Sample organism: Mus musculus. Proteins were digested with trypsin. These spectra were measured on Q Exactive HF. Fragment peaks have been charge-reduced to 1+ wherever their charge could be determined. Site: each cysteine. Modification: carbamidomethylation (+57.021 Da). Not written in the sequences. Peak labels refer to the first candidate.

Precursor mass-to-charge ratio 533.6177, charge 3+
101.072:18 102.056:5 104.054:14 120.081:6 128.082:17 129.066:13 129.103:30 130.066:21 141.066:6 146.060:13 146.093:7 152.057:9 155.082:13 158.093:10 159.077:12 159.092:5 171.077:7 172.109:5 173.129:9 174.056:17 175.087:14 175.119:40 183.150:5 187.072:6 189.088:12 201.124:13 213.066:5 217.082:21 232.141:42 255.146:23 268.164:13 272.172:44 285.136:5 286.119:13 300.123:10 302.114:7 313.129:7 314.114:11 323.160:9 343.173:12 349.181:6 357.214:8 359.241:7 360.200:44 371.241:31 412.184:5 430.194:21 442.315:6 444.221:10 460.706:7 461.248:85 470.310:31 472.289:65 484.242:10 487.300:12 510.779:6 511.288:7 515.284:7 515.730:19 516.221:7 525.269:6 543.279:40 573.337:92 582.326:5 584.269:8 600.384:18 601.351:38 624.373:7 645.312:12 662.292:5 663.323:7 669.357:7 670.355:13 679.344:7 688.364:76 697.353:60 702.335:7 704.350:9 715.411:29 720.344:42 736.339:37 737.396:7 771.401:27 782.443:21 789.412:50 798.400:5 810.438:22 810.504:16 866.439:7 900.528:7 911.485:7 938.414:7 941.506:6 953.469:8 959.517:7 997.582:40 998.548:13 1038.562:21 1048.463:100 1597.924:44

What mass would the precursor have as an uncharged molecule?
Evaluating 3 × (m/z − 1.00728) gives 1597.831 Da.

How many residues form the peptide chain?
The peptide is 15 residues long.

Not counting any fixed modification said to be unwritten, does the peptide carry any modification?
No, none.

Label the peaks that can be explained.
175.119  y1 +R
272.172  y2 +P
371.241  y3 +V
472.289  y4 +T
573.337  y5 +T
688.364  y6 +D
789.412  y7 +T
959.517  y9 +GL
187.072  b2 +GE
430.194  b4 +KD
543.279  b5 +I
697.353  b7 +PG
349.181  b7++
810.438  b8 +L
911.485  b9 +T
158.093  y1-NH3
255.146  y2-NH3
670.355  y6-H2O
941.506  y9-H2O
1038.562  y10-H2O
412.184  b4-H2O
525.269  b5-H2O
679.344  b7-H2O
704.350  b14-NH3++
159.077  a2
515.284  a5
669.357  a7
782.443  a8
268.164  internal IPG
357.214  internal KDI
484.242  internal PGLTD
102.056  imm(E)

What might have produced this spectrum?
GEKDIPGLTDTTVPR (confidence 99%)

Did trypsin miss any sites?
n = 1; after K3.

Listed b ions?
b2, b4, b5, b7, b8 and b9.

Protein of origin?
Small ribosomal subunit protein eS6 (Rps6, P62754), residues 117 to 131.